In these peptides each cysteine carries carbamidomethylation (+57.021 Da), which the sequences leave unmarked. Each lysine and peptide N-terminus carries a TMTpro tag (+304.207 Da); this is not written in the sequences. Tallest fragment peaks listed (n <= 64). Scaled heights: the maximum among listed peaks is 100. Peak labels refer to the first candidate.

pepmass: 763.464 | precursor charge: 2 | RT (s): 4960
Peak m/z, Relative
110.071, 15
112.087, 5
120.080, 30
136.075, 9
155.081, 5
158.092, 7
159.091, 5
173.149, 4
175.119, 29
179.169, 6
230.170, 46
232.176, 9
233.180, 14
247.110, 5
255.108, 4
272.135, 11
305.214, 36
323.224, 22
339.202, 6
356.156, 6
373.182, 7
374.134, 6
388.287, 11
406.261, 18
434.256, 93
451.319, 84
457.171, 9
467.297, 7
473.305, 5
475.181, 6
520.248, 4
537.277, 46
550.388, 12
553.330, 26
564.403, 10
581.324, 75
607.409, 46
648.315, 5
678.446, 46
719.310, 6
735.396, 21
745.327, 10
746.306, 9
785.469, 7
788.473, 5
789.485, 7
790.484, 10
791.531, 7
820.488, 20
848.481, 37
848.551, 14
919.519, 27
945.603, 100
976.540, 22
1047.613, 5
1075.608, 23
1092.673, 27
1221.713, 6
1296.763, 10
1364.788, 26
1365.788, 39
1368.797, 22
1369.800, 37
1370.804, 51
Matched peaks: 945.603 [y7], 434.256 [b1], 451.319 [y1], 581.324 [b2], 607.409 [y3], 678.446 [y4], 848.481 [b5], 305.214 [intact tag], 120.080 [F immonium], 919.519 [b6], 1092.673 [y8], 553.330 [a2], 1075.608 [b8], 976.540 [b7], 735.396 [b4], 820.488 [a5], 406.261 [a1], 848.551 [y6], 550.388 [y2], 791.531 [y5], 339.202 [internal-PGLA], 1047.613 [a8], 473.305 [y7^2+], 155.081 [internal-PG]
Possible sequences: {"EFPGLAGVK": "99%"}
Molecular formula: C59[13C]14H118N12[15N]4O18
Calculated monoisotopic mass: 1524.9161 Da
Bond coverage: 8 of 8
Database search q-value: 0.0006
Protein: Thioredoxin domain-containing protein 5 (TXNDC5, Q8NBS9)
Protein positions: 367-375

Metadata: The sample derives from Homo sapiens. Peptides were produced with trypsin as the protease. The measurements used Orbitrap Exploris 480 as the mass spectrometer and HCD for fragmentation.